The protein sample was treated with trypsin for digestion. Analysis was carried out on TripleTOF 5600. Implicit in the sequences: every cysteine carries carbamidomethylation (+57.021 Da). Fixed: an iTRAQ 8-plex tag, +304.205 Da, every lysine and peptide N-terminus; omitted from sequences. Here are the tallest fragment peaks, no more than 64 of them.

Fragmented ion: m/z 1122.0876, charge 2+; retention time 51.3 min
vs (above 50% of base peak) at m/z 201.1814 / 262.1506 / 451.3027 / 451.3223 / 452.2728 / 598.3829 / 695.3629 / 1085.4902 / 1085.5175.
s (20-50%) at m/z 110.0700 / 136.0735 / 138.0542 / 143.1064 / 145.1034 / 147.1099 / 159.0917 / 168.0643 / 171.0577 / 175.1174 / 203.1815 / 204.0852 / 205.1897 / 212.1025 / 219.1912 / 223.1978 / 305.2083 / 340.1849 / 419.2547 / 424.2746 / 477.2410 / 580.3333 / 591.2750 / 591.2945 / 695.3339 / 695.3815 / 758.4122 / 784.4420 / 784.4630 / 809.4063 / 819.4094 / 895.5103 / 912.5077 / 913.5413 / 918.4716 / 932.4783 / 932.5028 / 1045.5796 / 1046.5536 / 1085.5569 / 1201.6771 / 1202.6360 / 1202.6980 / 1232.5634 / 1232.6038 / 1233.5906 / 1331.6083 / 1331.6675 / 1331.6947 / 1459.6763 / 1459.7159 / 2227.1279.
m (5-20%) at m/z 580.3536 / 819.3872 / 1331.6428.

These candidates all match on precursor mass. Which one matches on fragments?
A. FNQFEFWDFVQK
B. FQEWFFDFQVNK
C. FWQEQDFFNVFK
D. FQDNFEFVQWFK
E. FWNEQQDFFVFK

The answer is D. Matching the b and y ions to the spectrum gives 2 for A, 3 for B, 3 for C, 12 for D and 3 for E.

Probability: 99%
Peak identities: y1 451.32, y2 598.38, y3 784.46, y4 912.51, b1 452.27, b2 580.33, b3 695.36, b4 809.41, b6 1085.52, b7 1232.60, b8 1331.67, b9 1459.72, y4-NH3 895.51, imm. W 159.09